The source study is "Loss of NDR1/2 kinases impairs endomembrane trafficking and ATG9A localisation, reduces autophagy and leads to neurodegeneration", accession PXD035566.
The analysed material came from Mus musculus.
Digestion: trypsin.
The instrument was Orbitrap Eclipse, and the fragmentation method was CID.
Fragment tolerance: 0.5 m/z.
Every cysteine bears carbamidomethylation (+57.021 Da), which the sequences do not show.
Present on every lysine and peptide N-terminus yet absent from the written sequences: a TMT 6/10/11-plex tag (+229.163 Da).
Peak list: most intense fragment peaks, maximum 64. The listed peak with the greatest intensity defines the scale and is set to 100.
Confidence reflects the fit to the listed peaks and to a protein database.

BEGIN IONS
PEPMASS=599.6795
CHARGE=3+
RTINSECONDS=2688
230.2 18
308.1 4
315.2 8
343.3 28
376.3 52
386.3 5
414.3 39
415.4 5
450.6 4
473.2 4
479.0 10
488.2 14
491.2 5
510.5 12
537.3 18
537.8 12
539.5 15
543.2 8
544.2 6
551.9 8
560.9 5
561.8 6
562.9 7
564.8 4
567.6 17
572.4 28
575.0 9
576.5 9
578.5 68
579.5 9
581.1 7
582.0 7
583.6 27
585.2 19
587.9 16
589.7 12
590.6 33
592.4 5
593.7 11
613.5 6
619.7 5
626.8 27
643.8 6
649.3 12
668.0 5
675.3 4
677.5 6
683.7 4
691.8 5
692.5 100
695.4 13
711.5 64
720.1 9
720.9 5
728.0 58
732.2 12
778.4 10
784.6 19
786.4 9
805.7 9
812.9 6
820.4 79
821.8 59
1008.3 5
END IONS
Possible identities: {"LAPPSPAREGTDK": 0.99}
PTMs: only the fixed ones | Elemental formula: C73[13C]8H135N19[15N]2O24 | Precursor error: -1.7 ppm | Bond coverage: 9 of 12 | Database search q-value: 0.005 | Source protein: Liprin-alpha-3 (Ppfia3, P60469) | Order not fixed by the main ion series: P4-S5, P6-R8
Annotated peaks:
376.3 → y1
491.2 → y2
592.4 → y3
649.3 → y4
778.4 → y5
551.9 → y8^2
643.8 → y10^2
692.5 → y11^2
728.0 → y12^2
343.3 → b1
414.3 → b2
695.4 → b5
510.5 → b8^2
575.0 → b9^2
711.5 → b12^2
473.2 → y2-18
677.5 → b5-18
315.2 → a1
386.3 → a2
593.7 → prec-18^3
415.4 → b2 13C